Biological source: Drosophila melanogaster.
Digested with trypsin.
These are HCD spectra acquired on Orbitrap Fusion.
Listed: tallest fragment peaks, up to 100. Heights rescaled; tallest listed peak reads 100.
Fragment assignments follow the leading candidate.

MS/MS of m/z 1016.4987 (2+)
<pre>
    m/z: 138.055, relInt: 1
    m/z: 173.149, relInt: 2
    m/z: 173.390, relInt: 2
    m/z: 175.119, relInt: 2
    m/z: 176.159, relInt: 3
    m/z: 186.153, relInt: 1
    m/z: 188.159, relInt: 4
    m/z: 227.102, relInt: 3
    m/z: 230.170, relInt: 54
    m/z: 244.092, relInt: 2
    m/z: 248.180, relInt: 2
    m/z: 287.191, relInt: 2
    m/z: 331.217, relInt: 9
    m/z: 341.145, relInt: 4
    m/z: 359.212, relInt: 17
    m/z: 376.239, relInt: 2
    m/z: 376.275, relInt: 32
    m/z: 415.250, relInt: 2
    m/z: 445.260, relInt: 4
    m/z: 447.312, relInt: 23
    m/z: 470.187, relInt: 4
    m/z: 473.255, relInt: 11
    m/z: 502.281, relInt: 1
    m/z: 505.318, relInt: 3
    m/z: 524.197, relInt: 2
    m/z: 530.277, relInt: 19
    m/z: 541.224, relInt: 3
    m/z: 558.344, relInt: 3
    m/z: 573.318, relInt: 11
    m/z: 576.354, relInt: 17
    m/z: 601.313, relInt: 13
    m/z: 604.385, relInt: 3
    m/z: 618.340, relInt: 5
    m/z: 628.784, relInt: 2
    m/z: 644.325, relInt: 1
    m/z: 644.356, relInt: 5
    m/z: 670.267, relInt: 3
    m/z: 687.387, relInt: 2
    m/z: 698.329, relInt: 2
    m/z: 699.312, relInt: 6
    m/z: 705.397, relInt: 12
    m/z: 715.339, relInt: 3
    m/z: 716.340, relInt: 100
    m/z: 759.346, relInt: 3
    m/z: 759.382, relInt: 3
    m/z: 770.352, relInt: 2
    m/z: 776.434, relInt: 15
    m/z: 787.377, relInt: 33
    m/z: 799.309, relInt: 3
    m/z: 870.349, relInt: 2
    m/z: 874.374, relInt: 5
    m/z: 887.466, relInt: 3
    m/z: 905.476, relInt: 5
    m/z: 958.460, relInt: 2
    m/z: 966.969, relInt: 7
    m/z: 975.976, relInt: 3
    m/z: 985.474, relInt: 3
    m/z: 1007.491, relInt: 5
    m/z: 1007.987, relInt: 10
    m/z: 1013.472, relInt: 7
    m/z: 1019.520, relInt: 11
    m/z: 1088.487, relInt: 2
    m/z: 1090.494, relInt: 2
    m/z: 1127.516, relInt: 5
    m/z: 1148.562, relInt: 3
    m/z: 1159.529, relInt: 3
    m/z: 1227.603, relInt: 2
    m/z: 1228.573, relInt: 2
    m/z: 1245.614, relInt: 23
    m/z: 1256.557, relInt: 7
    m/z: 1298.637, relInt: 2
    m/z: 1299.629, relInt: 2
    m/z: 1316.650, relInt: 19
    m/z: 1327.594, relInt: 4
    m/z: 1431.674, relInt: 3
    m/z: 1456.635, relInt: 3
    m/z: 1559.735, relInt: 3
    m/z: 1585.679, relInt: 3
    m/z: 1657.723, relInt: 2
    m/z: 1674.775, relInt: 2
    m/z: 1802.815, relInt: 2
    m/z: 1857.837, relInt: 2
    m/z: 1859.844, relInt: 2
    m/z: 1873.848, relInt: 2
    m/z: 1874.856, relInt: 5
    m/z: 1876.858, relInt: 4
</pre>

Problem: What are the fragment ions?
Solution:
  376.275 y1 +K(tmt)
  447.312 y2 +A
  576.354 y3 +E
  705.397 y4 +E
  776.434 y5 +A
  905.476 y6 +E
  1019.520 y7 +N
  1148.562 y8 +E
  1245.614 y9 +P
  1316.650 y10 +A
  1431.674 y11 +D
  1559.735 y13 +GA
  359.212 b1 +(tmt)-E
  473.255 b2 +N
  530.277 b3 +G
  601.313 b4 +A
  716.340 b5 +D
  787.377 b6 +A
  1013.472 b8 +PE
  1127.516 b9 +N
  1256.557 b10 +E
  1327.594 b11 +A
  1456.635 b12 +E
  1585.679 b13 +E
  558.344 y3-H2O
  687.387 y4-H2O
  887.466 y6-H2O
  1227.603 y9-H2O
  1298.637 y10-H2O
  1299.629 y10-NH3
  698.329 b5-H2O
  699.312 b5-NH3
  770.352 b6-NH3
  331.217 a1
  445.260 a2
  502.281 a3
  573.318 a4
  759.382 a6
  985.474 a8
  1007.491 precursor-H2O^2
  1007.987 precursor-NH3^2
  227.102 internal PE
  244.092 internal EN
  341.145 internal PEN
  470.187 internal PENE
  541.224 internal PENEA
  670.267 internal PENEAE
  230.170 whole tag

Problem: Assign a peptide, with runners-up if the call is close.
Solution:
- (tmt)-ENGADAPENEAEEAK(tmt) (confidence 99%)

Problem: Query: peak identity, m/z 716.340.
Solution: Peak at m/z 716.340, assigned b5: the first 5 residues (ENGAD), charge 1+.